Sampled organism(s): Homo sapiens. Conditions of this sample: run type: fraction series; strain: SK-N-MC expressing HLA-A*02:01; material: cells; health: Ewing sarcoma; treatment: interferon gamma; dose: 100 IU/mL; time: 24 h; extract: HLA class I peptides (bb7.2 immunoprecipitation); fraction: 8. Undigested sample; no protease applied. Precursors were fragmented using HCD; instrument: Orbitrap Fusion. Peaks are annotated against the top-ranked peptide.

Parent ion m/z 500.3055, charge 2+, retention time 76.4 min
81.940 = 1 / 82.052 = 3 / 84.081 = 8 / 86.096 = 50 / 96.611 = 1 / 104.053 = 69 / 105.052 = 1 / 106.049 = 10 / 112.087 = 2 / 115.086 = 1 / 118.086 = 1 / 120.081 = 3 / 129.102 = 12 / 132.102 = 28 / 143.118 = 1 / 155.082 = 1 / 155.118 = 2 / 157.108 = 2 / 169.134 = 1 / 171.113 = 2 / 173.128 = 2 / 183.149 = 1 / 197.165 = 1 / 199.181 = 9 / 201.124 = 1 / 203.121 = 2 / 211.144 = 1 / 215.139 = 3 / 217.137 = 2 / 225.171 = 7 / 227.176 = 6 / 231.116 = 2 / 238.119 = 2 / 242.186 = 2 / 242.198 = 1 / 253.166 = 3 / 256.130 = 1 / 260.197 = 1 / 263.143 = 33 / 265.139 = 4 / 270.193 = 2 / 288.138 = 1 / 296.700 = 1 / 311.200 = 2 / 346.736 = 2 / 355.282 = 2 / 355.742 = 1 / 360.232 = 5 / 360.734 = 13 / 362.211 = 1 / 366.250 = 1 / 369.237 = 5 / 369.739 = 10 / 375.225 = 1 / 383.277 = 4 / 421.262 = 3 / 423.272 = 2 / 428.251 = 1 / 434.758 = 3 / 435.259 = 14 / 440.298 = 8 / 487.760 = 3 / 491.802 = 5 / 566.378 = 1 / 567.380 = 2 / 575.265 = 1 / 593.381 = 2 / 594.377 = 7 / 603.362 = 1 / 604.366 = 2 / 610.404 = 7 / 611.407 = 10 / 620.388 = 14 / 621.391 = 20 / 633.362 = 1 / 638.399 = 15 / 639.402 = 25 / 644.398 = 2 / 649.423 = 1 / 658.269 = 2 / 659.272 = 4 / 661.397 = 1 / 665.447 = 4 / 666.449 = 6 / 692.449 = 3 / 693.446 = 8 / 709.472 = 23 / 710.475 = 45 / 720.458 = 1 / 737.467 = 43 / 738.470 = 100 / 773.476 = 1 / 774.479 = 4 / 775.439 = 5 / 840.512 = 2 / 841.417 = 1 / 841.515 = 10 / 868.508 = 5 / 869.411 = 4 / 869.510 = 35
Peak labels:
y1 +L: 132.10
y2 +M: 263.14
y3 +V: 362.21
b2 +RL: 270.19
b3 +L: 383.28
b4 +G: 440.30
b6 +PT: 638.40
b7 +V: 737.47
b7 2+: 369.24
b8 +M: 868.51
b8 2+: 434.76
b2-NH3: 253.17
b3-NH3: 366.25
b4-NH3: 423.27
b6-H2O: 620.39
b7-H2O 2+: 360.23
a2: 242.20
a3: 355.28
a6: 610.40
a7: 709.47
a8: 840.51
int GPT-H2O: 238.12
int GPT: 256.13
imm(L/I): 86.10
imm(M): 104.05
imm(R-NH3): 112.09
Proposed sequence: RLLGPTVML, firm, 99%
Modifications: none | Chemical formula: C45H82N12O11S | Calculated mass: 998.5947 Da | Precursor mass error: +1.8 ppm | Matched intensity: 42% | Bond coverage: 6 of 8 | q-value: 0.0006 | Protein: Protein KRI1 homolog (KRI1, Q8N9T8) | Taxon: Homo sapiens | Measured neutral mass: 998.596 Da | Stretches of unproven order: R1-L2, P5-T6